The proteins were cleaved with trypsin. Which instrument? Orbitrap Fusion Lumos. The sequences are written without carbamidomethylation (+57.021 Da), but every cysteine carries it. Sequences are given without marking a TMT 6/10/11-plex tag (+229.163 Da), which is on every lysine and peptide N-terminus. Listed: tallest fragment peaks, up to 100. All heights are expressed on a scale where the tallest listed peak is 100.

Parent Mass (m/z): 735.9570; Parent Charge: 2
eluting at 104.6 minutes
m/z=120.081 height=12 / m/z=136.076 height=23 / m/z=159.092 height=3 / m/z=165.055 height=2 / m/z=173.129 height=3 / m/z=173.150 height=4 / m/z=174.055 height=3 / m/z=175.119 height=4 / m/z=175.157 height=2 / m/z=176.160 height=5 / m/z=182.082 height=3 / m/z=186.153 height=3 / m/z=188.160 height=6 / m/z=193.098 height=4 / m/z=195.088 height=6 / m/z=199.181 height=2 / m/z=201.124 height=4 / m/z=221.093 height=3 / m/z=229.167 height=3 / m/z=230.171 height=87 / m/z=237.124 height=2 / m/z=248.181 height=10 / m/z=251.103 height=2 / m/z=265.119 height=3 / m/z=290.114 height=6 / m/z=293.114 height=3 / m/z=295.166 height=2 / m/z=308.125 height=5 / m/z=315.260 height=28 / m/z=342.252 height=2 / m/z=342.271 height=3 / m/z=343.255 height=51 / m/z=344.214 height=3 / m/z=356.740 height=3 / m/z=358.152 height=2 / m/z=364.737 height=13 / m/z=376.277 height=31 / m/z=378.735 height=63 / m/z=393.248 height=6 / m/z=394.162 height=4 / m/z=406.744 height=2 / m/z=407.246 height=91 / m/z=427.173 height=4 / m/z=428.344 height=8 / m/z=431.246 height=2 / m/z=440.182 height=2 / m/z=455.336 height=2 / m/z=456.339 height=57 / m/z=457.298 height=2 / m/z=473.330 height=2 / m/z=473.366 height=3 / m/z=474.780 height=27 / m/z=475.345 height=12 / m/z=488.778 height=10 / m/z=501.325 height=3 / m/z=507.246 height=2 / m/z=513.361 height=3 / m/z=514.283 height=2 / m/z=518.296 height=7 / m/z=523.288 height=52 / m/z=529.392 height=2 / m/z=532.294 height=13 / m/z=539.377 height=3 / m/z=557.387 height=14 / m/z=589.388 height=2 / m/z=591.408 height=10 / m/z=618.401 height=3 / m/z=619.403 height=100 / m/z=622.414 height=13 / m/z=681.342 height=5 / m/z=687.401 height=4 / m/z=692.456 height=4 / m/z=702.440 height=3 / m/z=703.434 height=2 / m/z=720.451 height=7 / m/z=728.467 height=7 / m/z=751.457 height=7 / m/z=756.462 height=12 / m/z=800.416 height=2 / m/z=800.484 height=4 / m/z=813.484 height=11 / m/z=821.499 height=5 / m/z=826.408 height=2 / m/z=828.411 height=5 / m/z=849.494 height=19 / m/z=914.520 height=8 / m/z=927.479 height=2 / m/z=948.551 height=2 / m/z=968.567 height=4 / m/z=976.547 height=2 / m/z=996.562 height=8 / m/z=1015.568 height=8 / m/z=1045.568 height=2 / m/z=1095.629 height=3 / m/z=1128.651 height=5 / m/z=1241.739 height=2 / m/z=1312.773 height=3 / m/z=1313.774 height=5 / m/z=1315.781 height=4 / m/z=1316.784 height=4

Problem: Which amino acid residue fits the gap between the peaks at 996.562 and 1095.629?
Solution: Difference 99.067, in line with valine (V) (residue mass 99.068).

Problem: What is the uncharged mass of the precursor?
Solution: 1469.899 Da, from (m/z − 1.00728) × 2.

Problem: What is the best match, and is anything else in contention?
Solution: {"LLTYEFVK": "very high, 99%"}

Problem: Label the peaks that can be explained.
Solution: imm. F at 120.081, imm. Y at 136.076, tag ion at 230.171, a1 at 315.260, b1 at 343.255, y1 at 376.277, internal TYE at 394.162, a2 at 428.344, internal YEF at 440.182, b2 at 456.339, y2 at 475.345, internal LTYE at 507.246, a3 at 529.392, b3-H2O at 539.377, b3 at 557.387, y3 at 622.414, a4 at 692.456, b4-H2O at 702.440, b4 at 720.451, y4 at 751.457, a5 at 821.499, b5 at 849.494, y5 at 914.520, a6 at 968.567, b6 at 996.562, y6 at 1015.568, b7 at 1095.629, y7 at 1128.651

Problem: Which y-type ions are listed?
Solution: y1, y2, y3, y4, y5, y6 and y7.

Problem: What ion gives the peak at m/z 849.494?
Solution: Ion: b5. m/z: 849.494. Corresponds to the first 5 residues (LLTYE), charge 1+.

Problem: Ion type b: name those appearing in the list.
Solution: b1, b2, b3, b4, b5, b6 and b7.